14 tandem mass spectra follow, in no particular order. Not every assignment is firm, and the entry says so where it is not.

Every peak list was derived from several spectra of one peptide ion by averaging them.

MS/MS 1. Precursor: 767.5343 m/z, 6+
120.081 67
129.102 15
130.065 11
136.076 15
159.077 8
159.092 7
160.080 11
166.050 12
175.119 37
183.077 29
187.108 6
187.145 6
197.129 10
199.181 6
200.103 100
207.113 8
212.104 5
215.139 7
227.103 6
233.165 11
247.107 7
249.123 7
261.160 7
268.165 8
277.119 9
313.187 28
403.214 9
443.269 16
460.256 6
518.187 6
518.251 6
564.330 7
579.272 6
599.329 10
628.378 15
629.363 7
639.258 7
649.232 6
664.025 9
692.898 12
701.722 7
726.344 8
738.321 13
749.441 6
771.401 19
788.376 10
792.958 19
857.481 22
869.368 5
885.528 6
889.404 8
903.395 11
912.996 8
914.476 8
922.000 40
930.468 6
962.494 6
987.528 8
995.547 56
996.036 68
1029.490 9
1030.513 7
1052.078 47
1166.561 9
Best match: TIDRIESFFGELGFTVATGPEIEDDYHN[Deamidated]FDALN[Deamidated]IPGHHPAR - 0.60
Assigned peaks:
120.081 67 imm(F)
129.102 15 ?
130.065 11 ?
136.076 15 imm(Y)
159.077 8 ?
159.092 7 ?
160.080 11 ?
166.050 12 ?
175.119 37 y1
183.077 29 ?
187.108 6 ?
187.145 6 a2
197.129 10 b2-H2O
199.181 6 ?
200.103 100 ?
207.113 8 ?
212.104 5 ?
215.139 7 b2
227.103 6 ?
233.165 11 ?
247.107 7 ?
249.123 7 ?
261.160 7 ?
268.165 8 ?
277.119 9 ?
313.187 28 ?
403.214 9 ?
443.269 16 ?
460.256 6 ?
518.187 6 ?
518.251 6 ?
564.330 7 ?
579.272 6 ?
599.329 10 ?
628.378 15 ?
629.363 7 ?
639.258 7 ?
649.232 6 ?
664.025 9 ?
692.898 12 ?
701.722 7 ?
726.344 8 ?
738.321 13 ?
749.441 6 ?
771.401 19 y7
788.376 10 ?
792.958 19 ?
857.481 22 ?
869.368 5 ?
885.528 6 ?
889.404 8 ?
903.395 11 ?
912.996 8 ?
914.476 8 ?
922.000 40 ?
930.468 6 ?
962.494 6 b8
987.528 8 ?
995.547 56 ?
996.036 68 ?
1029.490 9 ?
1030.513 7 ?
1052.078 47 ?
1166.561 9 ?

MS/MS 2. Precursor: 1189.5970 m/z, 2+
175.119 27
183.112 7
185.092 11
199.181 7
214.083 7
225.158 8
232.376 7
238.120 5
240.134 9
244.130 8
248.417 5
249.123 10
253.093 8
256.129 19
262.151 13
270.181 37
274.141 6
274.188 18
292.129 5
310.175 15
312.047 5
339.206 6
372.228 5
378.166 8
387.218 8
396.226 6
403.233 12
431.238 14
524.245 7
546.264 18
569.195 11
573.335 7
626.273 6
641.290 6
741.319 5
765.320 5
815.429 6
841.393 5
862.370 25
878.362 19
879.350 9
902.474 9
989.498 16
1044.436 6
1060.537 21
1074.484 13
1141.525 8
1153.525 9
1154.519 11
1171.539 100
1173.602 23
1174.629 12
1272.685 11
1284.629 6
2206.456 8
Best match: TTALLTDM[Oxidation]N[Deamidated]QVLASSAGNAVEVR - 0.99
Assigned peaks:
175.119 27 y1
183.112 7 ?
185.092 11 b2-H2O
199.181 7 ?
214.083 7 ?
225.158 8 ?
232.376 7 ?
238.120 5 ?
240.134 9 ?
244.130 8 ?
248.417 5 ?
249.123 10 ?
253.093 8 ?
256.129 19 b3-H2O
262.151 13 ?
270.181 37 ?
274.141 6 b3
274.188 18 y2
292.129 5 ?
310.175 15 ?
312.047 5 ?
339.206 6 ?
372.228 5 ?
378.166 8 ?
387.218 8 b4
396.226 6 ?
403.233 12 y3
431.238 14 ?
524.245 7 ?
546.264 18 ?
569.195 11 ?
573.335 7 y5
626.273 6 ?
641.290 6 ?
741.319 5 ?
765.320 5 ?
815.429 6 y8
841.393 5 ?
862.370 25 ?
878.362 19 ?
879.350 9 ?
902.474 9 y9
989.498 16 y10
1044.436 6 ?
1060.537 21 y11
1074.484 13 ?
1141.525 8 ?
1153.525 9 ?
1154.519 11 ?
1171.539 100 ?
1173.602 23 y12
1174.629 12 ?
1272.685 11 y13
1284.629 6 ?
2206.456 8 ?

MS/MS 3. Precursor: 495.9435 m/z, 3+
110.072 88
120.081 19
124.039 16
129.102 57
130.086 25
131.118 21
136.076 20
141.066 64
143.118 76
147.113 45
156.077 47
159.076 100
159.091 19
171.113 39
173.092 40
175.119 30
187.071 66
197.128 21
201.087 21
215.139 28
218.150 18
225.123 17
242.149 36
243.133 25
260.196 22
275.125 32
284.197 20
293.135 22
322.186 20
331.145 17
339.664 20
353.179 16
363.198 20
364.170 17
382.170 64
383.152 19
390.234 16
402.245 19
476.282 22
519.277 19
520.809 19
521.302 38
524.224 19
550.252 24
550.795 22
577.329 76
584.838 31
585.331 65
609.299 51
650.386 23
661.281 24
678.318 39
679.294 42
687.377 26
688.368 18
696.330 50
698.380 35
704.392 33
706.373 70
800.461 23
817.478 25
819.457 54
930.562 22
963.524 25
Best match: TGSDEPLALVKDLK - 0.60
Assigned peaks:
110.072 88 ?
120.081 19 ?
124.039 16 ?
129.102 57 y1-H2O
130.086 25 y1-NH3
131.118 21 ?
136.076 20 ?
141.066 64 b2-H2O
143.118 76 ?
147.113 45 y1
156.077 47 ?
159.076 100 b2
159.091 19 ?
171.113 39 ?
173.092 40 ?
175.119 30 ?
187.071 66 ?
197.128 21 ?
201.087 21 ?
215.139 28 ?
218.150 18 ?
225.123 17 ?
242.149 36 ?
243.133 25 ?
260.196 22 y2
275.125 32 ?
284.197 20 ?
293.135 22 ?
322.186 20 ?
331.145 17 ?
339.664 20 ?
353.179 16 ?
363.198 20 ?
364.170 17 ?
382.170 64 ?
383.152 19 ?
390.234 16 ?
402.245 19 ?
476.282 22 ?
519.277 19 ?
520.809 19 ?
521.302 38 ?
524.224 19 ?
550.252 24 ?
550.795 22 ?
577.329 76 ?
584.838 31 ?
585.331 65 ?
609.299 51 ?
650.386 23 ?
661.281 24 ?
678.318 39 ?
679.294 42 ?
687.377 26 ?
688.368 18 ?
696.330 50 ?
698.380 35 ?
704.392 33 ?
706.373 70 ?
800.461 23 ?
817.478 25 ?
819.457 54 ?
930.562 22 ?
963.524 25 ?

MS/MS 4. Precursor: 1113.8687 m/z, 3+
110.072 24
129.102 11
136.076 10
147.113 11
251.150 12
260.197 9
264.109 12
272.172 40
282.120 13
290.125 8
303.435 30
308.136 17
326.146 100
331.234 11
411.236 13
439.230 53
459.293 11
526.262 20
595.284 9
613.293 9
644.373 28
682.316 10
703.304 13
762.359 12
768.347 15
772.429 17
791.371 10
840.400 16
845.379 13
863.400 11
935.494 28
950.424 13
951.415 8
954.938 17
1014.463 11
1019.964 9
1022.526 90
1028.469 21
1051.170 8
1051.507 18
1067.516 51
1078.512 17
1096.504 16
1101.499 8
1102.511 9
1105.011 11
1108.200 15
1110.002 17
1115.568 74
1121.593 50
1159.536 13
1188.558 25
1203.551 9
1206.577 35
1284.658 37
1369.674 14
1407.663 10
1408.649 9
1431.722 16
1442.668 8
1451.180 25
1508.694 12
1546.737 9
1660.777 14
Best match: STHISSSYSKQPGYGVNDFYVSYQGQQALK - 0.99
Assigned peaks:
110.072 24 imm(H)
129.102 11 y1-H2O
136.076 10 imm(Y)
147.113 11 y1
251.150 12 internal HI
260.197 9 y2
264.109 12 ?
272.172 40 ?
282.120 13 ?
290.125 8 ?
303.435 30 ?
308.136 17 b3-H2O
326.146 100 b3
331.234 11 y3
411.236 13 a4
439.230 53 b4
459.293 11 y4
526.262 20 b5
595.284 9 b6-H2O
613.293 9 b6
644.373 28 y6
682.316 10 b7-H2O
703.304 13 ?
762.359 12 b14++
768.347 15 ?
772.429 17 y7
791.371 10 ?
840.400 16 b16++
845.379 13 b8-H2O
863.400 11 ?
935.494 28 y8
950.424 13 b9
951.415 8 b9 13C
954.938 17 b18++
1014.463 11 ?
1019.964 9 b19-NH3++
1022.526 90 y9
1028.469 21 b19++
1051.170 8 y28+++
1051.507 18 y28+++ 13C
1067.516 51 y19++
1078.512 17 b10
1096.504 16 ?
1101.499 8 b20-NH3++
1102.511 9 ?
1105.011 11 ?
1108.200 15 p-NH3+++
1110.002 17 b20++
1115.568 74 ?
1121.593 50 y10
1159.536 13 b21++
1188.558 25 b11-H2O
1203.551 9 ?
1206.577 35 b11
1284.658 37 y11
1369.674 14 ?
1407.663 10 y25++
1408.649 9 ?
1431.722 16 y12
1442.668 8 y26-NH3++
1451.180 25 y26++
1508.694 12 ?
1546.737 9 y13
1660.777 14 y14

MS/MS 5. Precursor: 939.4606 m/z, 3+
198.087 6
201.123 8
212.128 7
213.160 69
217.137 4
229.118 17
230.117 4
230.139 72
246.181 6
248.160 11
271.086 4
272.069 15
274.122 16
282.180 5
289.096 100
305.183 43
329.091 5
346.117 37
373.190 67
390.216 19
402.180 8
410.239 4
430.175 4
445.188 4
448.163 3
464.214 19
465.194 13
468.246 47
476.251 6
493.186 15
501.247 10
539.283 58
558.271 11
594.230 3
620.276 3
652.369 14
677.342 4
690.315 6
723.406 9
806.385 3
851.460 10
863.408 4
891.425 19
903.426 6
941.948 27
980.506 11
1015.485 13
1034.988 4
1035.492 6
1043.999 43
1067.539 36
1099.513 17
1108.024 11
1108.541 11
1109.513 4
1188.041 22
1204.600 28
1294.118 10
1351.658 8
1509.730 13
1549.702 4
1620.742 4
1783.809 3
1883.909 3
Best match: TKVIC[Carbamidomethyl]QGFTGSQGTFHSEQAIAYGTK - 0.99
Assigned peaks:
198.087 6 ?
201.123 8 ?
212.128 7 ?
213.160 69 internal VI
217.137 4 ?
229.118 17 ?
230.117 4 ?
230.139 72 ?
246.181 6 ?
248.160 11 y2
271.086 4 ?
272.069 15 ?
274.122 16 internal IC[Carbamidomethyl]
282.180 5 ?
289.096 100 internal C[Carbamidomethyl]Q
305.183 43 y3
329.091 5 ?
346.117 37 internal C[Carbamidomethyl]QG
373.190 67 internal VIC[Carbamidomethyl]
390.216 19 ?
402.180 8 internal IC[Carbamidomethyl]Q
410.239 4 ?
430.175 4 ?
445.188 4 ?
448.163 3 ?
464.214 19 ?
465.194 13 ?
468.246 47 y4
476.251 6 ?
493.186 15 internal C[Carbamidomethyl]QGF
501.247 10 internal VIC[Carbamidomethyl]Q
539.283 58 y5
558.271 11 ?
594.230 3 ?
620.276 3 ?
652.369 14 y6
677.342 4 ?
690.315 6 ?
723.406 9 y7
806.385 3 ?
851.460 10 y8
863.408 4 ?
891.425 19 y17++
903.426 6 ?
941.948 27 y18++
980.506 11 y9
1015.485 13 y19++
1034.988 4 y20-H2O++
1035.492 6 y20-H2O++ 13C
1043.999 43 y20++
1067.539 36 y10
1099.513 17 y21-NH3++
1108.024 11 y21++
1108.541 11 y21++ 13C
1109.513 4 ?
1188.041 22 y22++
1204.600 28 y11
1294.118 10 y24++
1351.658 8 y12
1509.730 13 y14
1549.702 4 ?
1620.742 4 ?
1783.809 3 ?
1883.909 3 ?

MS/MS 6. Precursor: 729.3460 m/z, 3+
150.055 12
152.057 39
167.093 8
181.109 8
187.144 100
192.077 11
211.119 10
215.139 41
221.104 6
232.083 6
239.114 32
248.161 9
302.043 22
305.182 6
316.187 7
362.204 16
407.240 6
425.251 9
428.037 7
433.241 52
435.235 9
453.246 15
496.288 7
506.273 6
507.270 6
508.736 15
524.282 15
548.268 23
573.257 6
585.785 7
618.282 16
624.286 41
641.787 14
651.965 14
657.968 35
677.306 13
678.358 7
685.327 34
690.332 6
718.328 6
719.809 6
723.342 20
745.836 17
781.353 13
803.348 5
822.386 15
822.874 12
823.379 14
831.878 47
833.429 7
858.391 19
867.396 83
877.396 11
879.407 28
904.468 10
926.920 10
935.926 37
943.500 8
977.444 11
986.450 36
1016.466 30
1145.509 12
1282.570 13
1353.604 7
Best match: TLTHATAHAHEHGHHDAGGTK - 0.99
Assigned peaks:
150.055 12 ?
152.057 39 ?
167.093 8 ?
181.109 8 ?
187.144 100 a2
192.077 11 ?
211.119 10 internal TH-CO
215.139 41 b2
221.104 6 internal TH-H2O
232.083 6 ?
239.114 32 internal TH
248.161 9 y2
302.043 22 ?
305.182 6 y3
316.187 7 b3
362.204 16 y4
407.240 6 ?
425.251 9 a4
428.037 7 ?
433.241 52 y5
435.235 9 b4-H2O
453.246 15 b4
496.288 7 a5
506.273 6 b5-H2O
507.270 6 ?
508.736 15 y10++
524.282 15 b5
548.268 23 y6
573.257 6 y11++
585.785 7 b11++
618.282 16 ?
624.286 41 y18+++
641.787 14 y12++
651.965 14 ?
657.968 35 y19+++
677.306 13 y13++
678.358 7 b7-H2O
685.327 34 y7
690.332 6 ?
718.328 6 ?
719.809 6 ?
723.342 20 p-H2O+++
745.836 17 y14++
781.353 13 y15++
803.348 5 ?
822.386 15 y8
822.874 12 y16-H2O++
823.379 14 y16-H2O++ 13C
831.878 47 y16++
833.429 7 b8
858.391 19 y17-H2O++
867.396 83 y17++
877.396 11 b16++
879.407 28 y9
904.468 10 b9
926.920 10 y18-H2O++
935.926 37 y18++
943.500 8 ?
977.444 11 y19-H2O++
986.450 36 y19++
1016.466 30 y10
1145.509 12 y11
1282.570 13 y12
1353.604 7 y13

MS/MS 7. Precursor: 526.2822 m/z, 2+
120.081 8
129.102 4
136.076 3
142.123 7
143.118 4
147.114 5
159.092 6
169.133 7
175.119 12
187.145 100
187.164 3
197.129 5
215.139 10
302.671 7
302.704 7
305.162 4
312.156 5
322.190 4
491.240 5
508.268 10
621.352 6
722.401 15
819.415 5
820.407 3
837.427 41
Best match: TIDTIWFR - 0.99
Assigned peaks:
120.081 8 imm(F)
129.102 4 ?
136.076 3 ?
142.123 7 ?
143.118 4 ?
147.114 5 ?
159.092 6 imm(W)
169.133 7 ?
175.119 12 y1
187.145 100 a2
187.164 3 ?
197.129 5 b2-H2O
215.139 10 b2
302.671 7 ?
302.704 7 ?
305.162 4 y2-NH3
312.156 5 b3-H2O
322.190 4 y2
491.240 5 y3-NH3
508.268 10 y3
621.352 6 y4
722.401 15 y5
819.415 5 y6-H2O
820.407 3 y6-NH3
837.427 41 y6

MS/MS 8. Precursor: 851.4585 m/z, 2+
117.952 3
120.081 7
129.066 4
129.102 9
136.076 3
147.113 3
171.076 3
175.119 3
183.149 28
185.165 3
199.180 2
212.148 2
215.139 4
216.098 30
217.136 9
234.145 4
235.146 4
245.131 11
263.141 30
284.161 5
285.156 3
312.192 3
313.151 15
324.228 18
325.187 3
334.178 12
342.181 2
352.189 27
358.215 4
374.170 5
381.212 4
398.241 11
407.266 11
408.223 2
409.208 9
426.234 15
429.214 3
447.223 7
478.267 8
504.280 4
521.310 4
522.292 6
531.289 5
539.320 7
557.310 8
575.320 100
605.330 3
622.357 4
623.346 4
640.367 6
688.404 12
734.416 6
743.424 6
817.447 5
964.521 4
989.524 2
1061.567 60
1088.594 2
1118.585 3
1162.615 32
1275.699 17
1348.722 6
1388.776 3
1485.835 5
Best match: TN[Deamidated]PLLTPFELPPFSK - 0.99
Assigned peaks:
117.952 3 ?
120.081 7 imm(F)
129.066 4 ?
129.102 9 y1-H2O
136.076 3 ?
147.113 3 y1
171.076 3 ?
175.119 3 ?
183.149 28 ?
185.165 3 ?
199.180 2 ?
212.148 2 ?
215.139 4 internal LT
216.098 30 ?
217.136 9 internal PF-CO
234.145 4 y2
235.146 4 ?
245.131 11 internal PF
263.141 30 ?
284.161 5 ?
285.156 3 ?
312.192 3 internal LTP
313.151 15 ?
324.228 18 internal PLL
325.187 3 ?
334.178 12 ?
342.181 2 internal PPF
352.189 27 ?
358.215 4 ?
374.170 5 internal PFE
381.212 4 y3
398.241 11 ?
407.266 11 ?
408.223 2 ?
409.208 9 b4-H2O
426.234 15 ?
429.214 3 internal PPFS
447.223 7 ?
478.267 8 y4
504.280 4 ?
521.310 4 ?
522.292 6 b5-H2O
531.289 5 y9++
539.320 7 ?
557.310 8 y5-H2O
575.320 100 y5
605.330 3 ?
622.357 4 ?
623.346 4 b6-H2O
640.367 6 ?
688.404 12 y6
734.416 6 y13-H2O++
743.424 6 y13++
817.447 5 y7
964.521 4 y8
989.524 2 ?
1061.567 60 y9
1088.594 2 ?
1118.585 3 ?
1162.615 32 y10
1275.699 17 y11
1348.722 6 ?
1388.776 3 y12
1485.835 5 y13

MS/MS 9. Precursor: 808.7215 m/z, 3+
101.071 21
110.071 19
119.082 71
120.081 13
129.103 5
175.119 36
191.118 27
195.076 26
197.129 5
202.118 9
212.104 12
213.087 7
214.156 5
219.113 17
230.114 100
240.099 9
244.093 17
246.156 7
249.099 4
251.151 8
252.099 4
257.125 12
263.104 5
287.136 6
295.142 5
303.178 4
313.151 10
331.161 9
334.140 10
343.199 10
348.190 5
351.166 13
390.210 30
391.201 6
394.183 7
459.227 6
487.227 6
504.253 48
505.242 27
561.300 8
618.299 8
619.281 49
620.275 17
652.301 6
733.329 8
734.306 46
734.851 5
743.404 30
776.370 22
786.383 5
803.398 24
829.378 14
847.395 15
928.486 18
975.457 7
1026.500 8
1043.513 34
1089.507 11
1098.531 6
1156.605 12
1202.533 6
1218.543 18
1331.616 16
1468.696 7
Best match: TQTQLQQQHLENQIN[Deamidated]N[Deamidated]NSQR - 0.70; alternatively TQTQLQQQHLENQIN[Deamidated]NN[Deamidated]SQR - 0.20; alternatively TQTQLQQQHLENQINN[Deamidated]N[Deamidated]SQR - 0.10
Too few site-determining ions to place the modification firmly.
Assigned peaks (first sequence):
101.071 21 imm(Q)
110.071 19 imm(H)
119.082 71 ?
120.081 13 ?
129.103 5 ?
175.119 36 y1
191.118 27 ?
195.076 26 ?
197.129 5 ?
202.118 9 a2
212.104 12 b2-H2O
213.087 7 b2-NH3
214.156 5 ?
219.113 17 ?
230.114 100 b2
240.099 9 ?
244.093 17 internal EN
246.156 7 ?
249.099 4 ?
251.151 8 internal HL
252.099 4 ?
257.125 12 internal QQ
263.104 5 ?
287.136 6 ?
295.142 5 ?
303.178 4 y2
313.151 10 b3-H2O
331.161 9 b3
334.140 10 ?
343.199 10 internal TQL
348.190 5 ?
351.166 13 ?
390.210 30 y3
391.201 6 ?
394.183 7 internal QQH
459.227 6 b4
487.227 6 y4-NH3
504.253 48 y4
505.242 27 ?
561.300 8 ?
618.299 8 ?
619.281 49 y5
620.275 17 y5 13C
652.301 6 ?
733.329 8 ?
734.306 46 y6
734.851 5 y12++
743.404 30 ?
776.370 22 ?
786.383 5 ?
803.398 24 ?
829.378 14 y7-H2O
847.395 15 y7
928.486 18 ?
975.457 7 y8
1026.500 8 ?
1043.513 34 ?
1089.507 11 y9
1098.531 6 ?
1156.605 12 ?
1202.533 6 ?
1218.543 18 y10
1331.616 16 y11
1468.696 7 y12

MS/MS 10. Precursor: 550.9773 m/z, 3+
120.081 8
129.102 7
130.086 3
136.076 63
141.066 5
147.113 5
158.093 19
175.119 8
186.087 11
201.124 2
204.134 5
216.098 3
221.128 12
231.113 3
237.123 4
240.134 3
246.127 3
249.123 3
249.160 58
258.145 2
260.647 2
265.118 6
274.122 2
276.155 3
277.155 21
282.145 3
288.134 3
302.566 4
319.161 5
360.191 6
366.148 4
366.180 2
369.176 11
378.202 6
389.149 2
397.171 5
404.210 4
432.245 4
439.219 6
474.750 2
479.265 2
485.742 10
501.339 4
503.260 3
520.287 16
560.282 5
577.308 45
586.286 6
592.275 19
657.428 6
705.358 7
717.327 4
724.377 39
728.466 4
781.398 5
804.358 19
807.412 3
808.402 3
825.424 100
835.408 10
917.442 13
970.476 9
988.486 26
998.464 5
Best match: TNIGHLDTAAGVAGLIK - 0.90
Assigned peaks:
120.081 8 ?
129.102 7 y1-H2O
130.086 3 y1-NH3
136.076 63 ?
141.066 5 ?
147.113 5 y1
158.093 19 ?
175.119 8 ?
186.087 11 ?
201.124 2 ?
204.134 5 ?
216.098 3 b2
221.128 12 ?
231.113 3 ?
237.123 4 ?
240.134 3 ?
246.127 3 ?
249.123 3 ?
249.160 58 ?
258.145 2 ?
260.647 2 ?
265.118 6 ?
274.122 2 ?
276.155 3 ?
277.155 21 ?
282.145 3 ?
288.134 3 ?
302.566 4 ?
319.161 5 ?
360.191 6 ?
366.148 4 ?
366.180 2 ?
369.176 11 b4-NH3
378.202 6 ?
389.149 2 ?
397.171 5 ?
404.210 4 ?
432.245 4 ?
439.219 6 ?
474.750 2 ?
479.265 2 ?
485.742 10 ?
501.339 4 y5
503.260 3 ?
520.287 16 ?
560.282 5 ?
577.308 45 ?
586.286 6 ?
592.275 19 ?
657.428 6 y7
705.358 7 ?
717.327 4 ?
724.377 39 ?
728.466 4 y8
781.398 5 ?
804.358 19 ?
807.412 3 ?
808.402 3 ?
825.424 100 ?
835.408 10 ?
917.442 13 ?
970.476 9 ?
988.486 26 ?
998.464 5 ?

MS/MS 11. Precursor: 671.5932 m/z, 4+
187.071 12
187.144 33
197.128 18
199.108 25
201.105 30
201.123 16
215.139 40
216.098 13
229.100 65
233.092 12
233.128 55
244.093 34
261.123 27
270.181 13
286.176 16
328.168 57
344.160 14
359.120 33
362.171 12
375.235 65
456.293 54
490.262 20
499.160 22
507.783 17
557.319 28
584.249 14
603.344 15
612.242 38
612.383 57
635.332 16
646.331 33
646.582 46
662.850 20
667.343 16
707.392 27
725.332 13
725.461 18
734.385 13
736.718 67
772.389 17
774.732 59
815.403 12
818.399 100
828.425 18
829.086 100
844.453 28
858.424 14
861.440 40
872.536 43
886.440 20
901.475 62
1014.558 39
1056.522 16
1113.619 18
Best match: TPYNPGERLPPEREIAEMLDVTR - 0.90
Assigned peaks:
187.071 12 ?
187.144 33 ?
197.128 18 ?
199.108 25 b2
201.105 30 ?
201.123 16 ?
215.139 40 ?
216.098 13 ?
229.100 65 ?
233.092 12 ?
233.128 55 ?
244.093 34 ?
261.123 27 ?
270.181 13 ?
286.176 16 ?
328.168 57 ?
344.160 14 b3-H2O
359.120 33 ?
362.171 12 b3
375.235 65 y3
456.293 54 ?
490.262 20 y4
499.160 22 ?
507.783 17 ?
557.319 28 ?
584.249 14 ?
603.344 15 y5
612.242 38 ?
612.383 57 ?
635.332 16 ?
646.331 33 y22++++
646.582 46 y22++++ 13C
662.850 20 ?
667.343 16 ?
707.392 27 ?
725.332 13 ?
725.461 18 ?
734.385 13 y6
736.718 67 y19+++
772.389 17 ?
774.732 59 y20+++
815.403 12 ?
818.399 100 ?
828.425 18 y14++
829.086 100 y21+++
844.453 28 ?
858.424 14 ?
861.440 40 y22+++
872.536 43 ?
886.440 20 ?
901.475 62 ?
1014.558 39 ?
1056.522 16 ?
1113.619 18 ?

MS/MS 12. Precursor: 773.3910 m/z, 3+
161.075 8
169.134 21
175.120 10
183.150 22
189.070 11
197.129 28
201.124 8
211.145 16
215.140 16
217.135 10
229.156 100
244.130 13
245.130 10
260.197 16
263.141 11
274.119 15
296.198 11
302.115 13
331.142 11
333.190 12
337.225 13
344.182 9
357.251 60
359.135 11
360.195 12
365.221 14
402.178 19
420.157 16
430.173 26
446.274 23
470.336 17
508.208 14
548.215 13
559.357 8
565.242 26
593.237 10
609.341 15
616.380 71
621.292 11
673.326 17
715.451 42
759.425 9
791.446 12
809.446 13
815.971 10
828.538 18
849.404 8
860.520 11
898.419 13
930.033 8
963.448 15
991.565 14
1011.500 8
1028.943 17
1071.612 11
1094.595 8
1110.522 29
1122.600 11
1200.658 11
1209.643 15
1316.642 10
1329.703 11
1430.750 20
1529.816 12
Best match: TIHVSAVTLGN[Deamidated]IFN[Deamidated]DIIDMDK - 0.90
Assigned peaks:
161.075 8 ?
169.134 21 ?
175.120 10 ?
183.150 22 ?
189.070 11 ?
197.129 28 b2-H2O
201.124 8 ?
211.145 16 ?
215.140 16 b2
217.135 10 b4-H2O++
229.156 100 ?
244.130 13 y2-H2O
245.130 10 ?
260.197 16 ?
263.141 11 ?
274.119 15 ?
296.198 11 ?
302.115 13 ?
331.142 11 ?
333.190 12 ?
337.225 13 ?
344.182 9 ?
357.251 60 ?
359.135 11 ?
360.195 12 ?
365.221 14 ?
402.178 19 ?
420.157 16 ?
430.173 26 ?
446.274 23 ?
470.336 17 ?
508.208 14 y4
548.215 13 ?
559.357 8 ?
565.242 26 ?
593.237 10 ?
609.341 15 b6
616.380 71 ?
621.292 11 y5
673.326 17 ?
715.451 42 ?
759.425 9 ?
791.446 12 b8-H2O
809.446 13 b8
815.971 10 ?
828.538 18 ?
849.404 8 y7
860.520 11 ?
898.419 13 ?
930.033 8 ?
963.448 15 ?
991.565 14 ?
1011.500 8 ?
1028.943 17 ?
1071.612 11 ?
1094.595 8 b11
1110.522 29 ?
1122.600 11 ?
1200.658 11 ?
1209.643 15 ?
1316.642 10 ?
1329.703 11 ?
1430.750 20 ?
1529.816 12 ?

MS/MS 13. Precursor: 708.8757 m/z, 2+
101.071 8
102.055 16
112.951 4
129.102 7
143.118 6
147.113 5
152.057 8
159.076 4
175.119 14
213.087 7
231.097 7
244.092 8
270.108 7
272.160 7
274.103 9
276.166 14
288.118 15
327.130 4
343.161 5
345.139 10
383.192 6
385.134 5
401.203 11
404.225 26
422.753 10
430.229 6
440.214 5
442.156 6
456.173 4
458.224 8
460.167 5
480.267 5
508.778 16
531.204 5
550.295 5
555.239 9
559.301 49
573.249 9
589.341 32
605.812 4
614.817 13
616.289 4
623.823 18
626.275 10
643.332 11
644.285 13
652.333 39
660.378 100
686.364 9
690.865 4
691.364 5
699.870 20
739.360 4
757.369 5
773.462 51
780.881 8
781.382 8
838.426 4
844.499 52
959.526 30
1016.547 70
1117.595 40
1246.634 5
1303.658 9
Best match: TVAEGEGLRDLTR - 0.98
Assigned peaks:
101.071 8 ?
102.055 16 imm(E)
112.951 4 ?
129.102 7 ?
143.118 6 ?
147.113 5 ?
152.057 8 ?
159.076 4 ?
175.119 14 y1
213.087 7 ?
231.097 7 ?
244.092 8 internal GEG
270.108 7 ?
272.160 7 b3
274.103 9 ?
276.166 14 y2
288.118 15 ?
327.130 4 ?
343.161 5 ?
345.139 10 ?
383.192 6 b4-H2O
385.134 5 ?
401.203 11 b4
404.225 26 ?
422.753 10 ?
430.229 6 a5
440.214 5 b5-H2O
442.156 6 ?
456.173 4 ?
458.224 8 b5
460.167 5 ?
480.267 5 y8++
508.778 16 y9++
531.204 5 ?
550.295 5 ?
555.239 9 ?
559.301 49 ?
573.249 9 ?
589.341 32 ?
605.812 4 ?
614.817 13 ?
616.289 4 a7
623.823 18 ?
626.275 10 b7-H2O
643.332 11 ?
644.285 13 b7
652.333 39 ?
660.378 100 y5
686.364 9 ?
690.865 4 ?
691.364 5 ?
699.870 20 p-H2O++
739.360 4 b8-H2O
757.369 5 b8
773.462 51 y6
780.881 8 ?
781.382 8 ?
838.426 4 ?
844.499 52 ?
959.526 30 y8
1016.547 70 y9
1117.595 40 ?
1246.634 5 ?
1303.658 9 ?

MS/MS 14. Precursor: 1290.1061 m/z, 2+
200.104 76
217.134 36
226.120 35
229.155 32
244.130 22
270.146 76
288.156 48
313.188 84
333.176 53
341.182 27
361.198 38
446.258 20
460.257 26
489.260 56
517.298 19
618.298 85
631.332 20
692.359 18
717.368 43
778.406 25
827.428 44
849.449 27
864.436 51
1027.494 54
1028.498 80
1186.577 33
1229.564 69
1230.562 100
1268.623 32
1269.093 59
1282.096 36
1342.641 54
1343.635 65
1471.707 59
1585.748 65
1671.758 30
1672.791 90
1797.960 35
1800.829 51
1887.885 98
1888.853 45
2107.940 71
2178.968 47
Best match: SSILAGYSQSN[Deamidated]QLSDYFVEQWR - 0.98
Assigned peaks:
200.104 76 ?
217.134 36 ?
226.120 35 ?
229.155 32 ?
244.130 22 ?
270.146 76 b3-H2O
288.156 48 b3
313.188 84 ?
333.176 53 ?
341.182 27 ?
361.198 38 y2
446.258 20 ?
460.257 26 ?
489.260 56 y3
517.298 19 ?
618.298 85 y4
631.332 20 ?
692.359 18 b7
717.368 43 y5
778.406 25 ?
827.428 44 ?
849.449 27 ?
864.436 51 y6
1027.494 54 y7
1028.498 80 ?
1186.577 33 ?
1229.564 69 y9
1230.562 100 y9 13C
1268.623 32 ?
1269.093 59 ?
1282.096 36 ?
1342.641 54 y10
1343.635 65 y10 13C
1471.707 59 ?
1585.748 65 y12
1671.758 30 ?
1672.791 90 y13
1797.960 35 ?
1800.829 51 y14
1887.885 98 y15
1888.853 45 ?
2107.940 71 y17
2178.968 47 y18

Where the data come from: The sample was prepared from Escherichia coli. Fragmented using HCD.